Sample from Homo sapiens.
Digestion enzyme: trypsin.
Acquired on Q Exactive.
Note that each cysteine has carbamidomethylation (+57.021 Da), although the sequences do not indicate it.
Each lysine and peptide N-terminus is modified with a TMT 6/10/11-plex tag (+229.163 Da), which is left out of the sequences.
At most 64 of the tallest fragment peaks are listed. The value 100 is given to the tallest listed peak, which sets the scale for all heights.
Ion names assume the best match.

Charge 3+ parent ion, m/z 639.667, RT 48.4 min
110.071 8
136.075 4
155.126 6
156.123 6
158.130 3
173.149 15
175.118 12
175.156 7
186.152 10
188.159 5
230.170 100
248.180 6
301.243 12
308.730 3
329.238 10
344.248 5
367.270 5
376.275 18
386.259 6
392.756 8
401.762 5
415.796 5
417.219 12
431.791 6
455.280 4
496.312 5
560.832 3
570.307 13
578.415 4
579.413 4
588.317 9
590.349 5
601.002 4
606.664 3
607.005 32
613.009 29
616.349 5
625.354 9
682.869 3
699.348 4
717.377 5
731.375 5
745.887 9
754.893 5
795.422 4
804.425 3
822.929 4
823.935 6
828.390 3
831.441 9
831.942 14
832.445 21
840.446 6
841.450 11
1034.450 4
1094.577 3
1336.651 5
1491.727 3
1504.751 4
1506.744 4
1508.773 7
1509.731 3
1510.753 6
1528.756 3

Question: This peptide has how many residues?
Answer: Length: 10 residues.

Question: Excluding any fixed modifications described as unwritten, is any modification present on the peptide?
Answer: Yes, it bears phosphorylation on S3.

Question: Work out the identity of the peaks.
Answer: 230.170 intact tag | 301.243 a1 | 329.238 b1 | 367.270 y2(2+) | 376.275 y1 | 386.259 b2 | 431.791 y3(2+) | 455.280 b3-98 | 496.312 y4(2+) | 560.832 y5(2+) | 570.307 b4-98 | 607.005 p-98(3+) | 616.349 y6-18(2+) | 625.354 y6(2+) | 682.869 y7(2+) | 699.348 b5-98 | 717.377 y8-98(2+) | 745.887 y9-98(2+) | 828.390 b6-98

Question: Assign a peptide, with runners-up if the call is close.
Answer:
1. VGS[Phospho]DEEEEKK 0.99

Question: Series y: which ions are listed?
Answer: y1, y2, y3, y4, y5, y6 and y7.

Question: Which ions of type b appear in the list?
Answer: b1 and b2.